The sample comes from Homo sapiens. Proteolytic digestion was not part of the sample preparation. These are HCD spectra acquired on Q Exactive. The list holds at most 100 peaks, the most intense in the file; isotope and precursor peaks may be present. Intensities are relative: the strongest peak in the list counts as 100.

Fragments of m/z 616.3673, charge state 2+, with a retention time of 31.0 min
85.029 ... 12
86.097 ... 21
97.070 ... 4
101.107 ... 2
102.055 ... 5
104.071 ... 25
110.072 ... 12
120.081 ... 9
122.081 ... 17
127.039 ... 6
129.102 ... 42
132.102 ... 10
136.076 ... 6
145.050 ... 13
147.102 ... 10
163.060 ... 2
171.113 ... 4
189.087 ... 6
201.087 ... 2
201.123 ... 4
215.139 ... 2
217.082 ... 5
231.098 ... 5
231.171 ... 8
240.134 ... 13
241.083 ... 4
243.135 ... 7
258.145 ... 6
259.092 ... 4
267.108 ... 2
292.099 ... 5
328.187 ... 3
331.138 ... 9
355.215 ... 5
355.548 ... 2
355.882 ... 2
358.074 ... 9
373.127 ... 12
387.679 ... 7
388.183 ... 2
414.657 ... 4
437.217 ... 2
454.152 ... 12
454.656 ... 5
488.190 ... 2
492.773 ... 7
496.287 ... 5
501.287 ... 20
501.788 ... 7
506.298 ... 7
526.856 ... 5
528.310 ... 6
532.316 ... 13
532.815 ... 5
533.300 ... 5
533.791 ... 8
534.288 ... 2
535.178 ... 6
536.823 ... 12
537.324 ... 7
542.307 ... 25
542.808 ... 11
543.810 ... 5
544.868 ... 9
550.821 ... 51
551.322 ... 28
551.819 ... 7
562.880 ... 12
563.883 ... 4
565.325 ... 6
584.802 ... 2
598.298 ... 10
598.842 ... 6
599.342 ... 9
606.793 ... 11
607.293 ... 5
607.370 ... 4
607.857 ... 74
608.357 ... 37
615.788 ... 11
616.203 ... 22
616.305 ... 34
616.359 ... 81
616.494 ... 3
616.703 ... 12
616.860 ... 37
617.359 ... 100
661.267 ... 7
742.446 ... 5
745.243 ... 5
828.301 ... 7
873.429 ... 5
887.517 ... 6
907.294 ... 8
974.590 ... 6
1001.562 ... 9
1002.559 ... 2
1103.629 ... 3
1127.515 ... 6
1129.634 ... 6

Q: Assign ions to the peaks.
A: 132.10 y1, 231.17 y2, 974.59 y9, 1103.63 y10, 258.15 b2, 742.45 b6, 1001.56 b9, 501.29 b9^2, 550.82 b10^2, 240.13 b2-H2O, 492.77 b9-NH3^2, 542.31 b10-NH3^2, 101.11 a1, 607.37 parent-H2O^2, 607.86 parent-NH3^2, 86.10 L/I immonium, 102.06 E immonium, 501.79 b9^2 M+1, 542.81 b10-NH3^2 M+1, 551.32 b10^2 M+1, 551.82 b10^2 M+2, 608.36 parent-NH3^2 M+1, 1002.56 b9 M+1

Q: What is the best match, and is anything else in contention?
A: {"KEKEKVSTAVL": "99%"}

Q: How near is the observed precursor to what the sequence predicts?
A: Theoretical m/z = 616.3665, thus error = +1.4 ppm.

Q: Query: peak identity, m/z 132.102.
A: The signal at m/z 132.102 corresponds to y1, namely the last residue (L), charge 1+.

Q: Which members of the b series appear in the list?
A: b2, b6, b9 and b10.